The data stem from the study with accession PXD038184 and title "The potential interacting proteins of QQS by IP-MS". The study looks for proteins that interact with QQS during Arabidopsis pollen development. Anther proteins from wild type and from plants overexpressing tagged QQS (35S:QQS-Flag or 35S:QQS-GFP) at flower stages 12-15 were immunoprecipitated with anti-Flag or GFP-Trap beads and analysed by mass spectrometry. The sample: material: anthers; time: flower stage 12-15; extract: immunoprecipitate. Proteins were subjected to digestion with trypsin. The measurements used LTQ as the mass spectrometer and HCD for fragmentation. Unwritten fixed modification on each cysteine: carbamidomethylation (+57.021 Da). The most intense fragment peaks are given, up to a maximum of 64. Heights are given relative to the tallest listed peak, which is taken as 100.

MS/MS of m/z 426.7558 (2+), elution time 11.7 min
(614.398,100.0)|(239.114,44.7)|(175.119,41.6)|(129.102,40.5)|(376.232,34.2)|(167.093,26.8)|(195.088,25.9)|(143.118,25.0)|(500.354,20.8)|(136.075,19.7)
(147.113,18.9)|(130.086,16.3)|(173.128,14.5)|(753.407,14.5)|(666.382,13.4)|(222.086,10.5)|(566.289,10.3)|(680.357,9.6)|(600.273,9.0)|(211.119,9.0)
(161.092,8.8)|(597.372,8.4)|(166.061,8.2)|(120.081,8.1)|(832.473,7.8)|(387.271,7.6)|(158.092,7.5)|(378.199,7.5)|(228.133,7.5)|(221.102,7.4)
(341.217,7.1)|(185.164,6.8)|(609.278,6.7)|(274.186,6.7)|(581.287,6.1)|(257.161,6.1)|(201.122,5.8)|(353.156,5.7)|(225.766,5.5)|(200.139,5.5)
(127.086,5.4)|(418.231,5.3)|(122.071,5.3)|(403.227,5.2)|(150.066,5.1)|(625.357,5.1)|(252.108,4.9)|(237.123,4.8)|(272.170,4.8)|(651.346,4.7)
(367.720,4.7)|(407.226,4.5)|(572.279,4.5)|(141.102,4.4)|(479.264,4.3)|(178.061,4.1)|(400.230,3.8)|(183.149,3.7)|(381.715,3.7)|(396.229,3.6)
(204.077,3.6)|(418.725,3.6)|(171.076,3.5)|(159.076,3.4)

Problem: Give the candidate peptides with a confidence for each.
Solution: THNLIVR
Probability correct: 99%

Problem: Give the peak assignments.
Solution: y1 175.119, y2 274.186, y3 387.271, y4 500.354, y5 614.398, y6^2+ 376.232, b2 239.114, b3 353.156, y1-NH3 158.092, y2-NH3 257.161, y5-NH3 597.372, y6-NH3^2+ 367.720, b2-H2O 221.102, a2 211.119, int NL-CO 200.139, int NL 228.133, int HN 252.108, int NLI 341.217

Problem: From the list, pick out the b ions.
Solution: b2 and b3.